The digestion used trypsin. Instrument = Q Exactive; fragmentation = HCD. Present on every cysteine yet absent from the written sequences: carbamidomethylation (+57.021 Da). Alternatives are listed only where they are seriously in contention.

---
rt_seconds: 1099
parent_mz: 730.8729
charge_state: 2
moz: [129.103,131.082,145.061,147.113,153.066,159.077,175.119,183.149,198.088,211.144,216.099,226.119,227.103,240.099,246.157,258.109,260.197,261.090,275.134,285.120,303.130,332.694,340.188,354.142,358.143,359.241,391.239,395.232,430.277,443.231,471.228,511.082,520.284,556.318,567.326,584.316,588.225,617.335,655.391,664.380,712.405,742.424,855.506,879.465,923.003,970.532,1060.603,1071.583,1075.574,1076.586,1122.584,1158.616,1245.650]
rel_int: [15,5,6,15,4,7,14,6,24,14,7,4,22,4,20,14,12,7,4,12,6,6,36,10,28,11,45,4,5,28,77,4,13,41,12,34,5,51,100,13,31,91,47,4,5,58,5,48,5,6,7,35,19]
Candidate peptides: {"GSASSTDLSPQAIAR": 0.99}
Modifications: none; Molecular formula: C59H101N19O24; Mass error: +3.1 ppm; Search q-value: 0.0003; Order not fixed by the main ion series: G1-S2, P10-Q11
Peak identities:
131.082  int SA-CO
145.061  b2
159.077  int SA
175.119  y1
198.088  b3-H2O
216.099  b3
226.119  int PQ
246.157  y2
275.134  a4
285.120  b4-H2O
303.130  b4
359.241  y3
430.277  y4
588.225  b7-H2O
655.391  y6
742.424  y7
855.506  y8
970.532  y9
1071.583  y10
1158.616  y11
1245.650  y12